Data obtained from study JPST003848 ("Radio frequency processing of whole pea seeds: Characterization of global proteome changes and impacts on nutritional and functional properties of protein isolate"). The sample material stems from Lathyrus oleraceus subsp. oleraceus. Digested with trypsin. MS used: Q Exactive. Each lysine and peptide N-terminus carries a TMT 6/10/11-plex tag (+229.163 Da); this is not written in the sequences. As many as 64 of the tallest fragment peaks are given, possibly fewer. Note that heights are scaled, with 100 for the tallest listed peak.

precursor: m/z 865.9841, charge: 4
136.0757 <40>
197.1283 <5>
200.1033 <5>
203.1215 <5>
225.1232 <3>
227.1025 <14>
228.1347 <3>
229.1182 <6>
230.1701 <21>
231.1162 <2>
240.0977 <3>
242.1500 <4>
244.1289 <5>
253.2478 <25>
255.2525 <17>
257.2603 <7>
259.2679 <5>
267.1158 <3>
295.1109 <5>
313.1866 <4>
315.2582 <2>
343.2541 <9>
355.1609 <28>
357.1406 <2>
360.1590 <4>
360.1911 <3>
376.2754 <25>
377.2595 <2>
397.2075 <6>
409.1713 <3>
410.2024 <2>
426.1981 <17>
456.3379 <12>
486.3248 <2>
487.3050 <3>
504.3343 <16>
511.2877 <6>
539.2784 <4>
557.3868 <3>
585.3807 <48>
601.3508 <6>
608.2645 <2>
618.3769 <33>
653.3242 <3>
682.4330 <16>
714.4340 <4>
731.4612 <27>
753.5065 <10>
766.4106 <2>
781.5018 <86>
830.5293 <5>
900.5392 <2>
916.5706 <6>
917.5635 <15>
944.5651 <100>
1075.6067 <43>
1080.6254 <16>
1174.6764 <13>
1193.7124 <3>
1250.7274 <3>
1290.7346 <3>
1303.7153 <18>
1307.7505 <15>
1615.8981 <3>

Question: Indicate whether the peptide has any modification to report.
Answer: The answer is no.

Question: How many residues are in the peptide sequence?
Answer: Peptide length = 27 residues.

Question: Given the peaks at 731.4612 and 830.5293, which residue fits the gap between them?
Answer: The step is 99.0681; valine (V) has residue mass 99.0684 and matches it.

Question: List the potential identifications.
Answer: LLEPVYMVEIQAPEQALGGIYSVLNQK (secure)

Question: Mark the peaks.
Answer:
136.0757 Imm-Y
197.1283 internal-PV
200.1033 internal-QA
203.1215 internal-MV-CO
227.1025 internal-EP
228.1347 internal-LN
229.1182 internal-VE
230.1701 whole tag
231.1162 internal-MV
242.1500 internal-IQ
267.1158 internal-YM-CO
295.1109 internal-YM
313.1866 internal-IQA
315.2582 a1
343.2541 b1
355.1609 internal-PEQ
360.1590 internal-MVE
360.1911 internal-PVY
376.2754 y1
426.1981 internal-QAPE
456.3379 b2
486.3248 y2-H2O
487.3050 y2-NH3
504.3343 y2
539.2784 internal-PEQAL
557.3868 a3
585.3807 b3
601.3508 y3-NH3
618.3769 y3
682.4330 b4
714.4340 y4-NH3
731.4612 y4
753.5065 a5
781.5018 b5
830.5293 y5
900.5392 y6-NH3
916.5706 a6
917.5635 y6
944.5651 b6
1075.6067 b7
1080.6254 y7
1174.6764 b8
1193.7124 y8
1250.7274 y9
1290.7346 y10-NH3
1303.7153 b9
1307.7505 y10
1615.8981 b12

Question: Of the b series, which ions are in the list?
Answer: b1, b2, b3, b4, b5, b6, b7, b8, b9 and b12.

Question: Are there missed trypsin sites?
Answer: No site was missed.

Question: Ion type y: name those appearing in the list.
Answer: y1, y2, y3, y4, y5, y6, y7, y8, y9 and y10.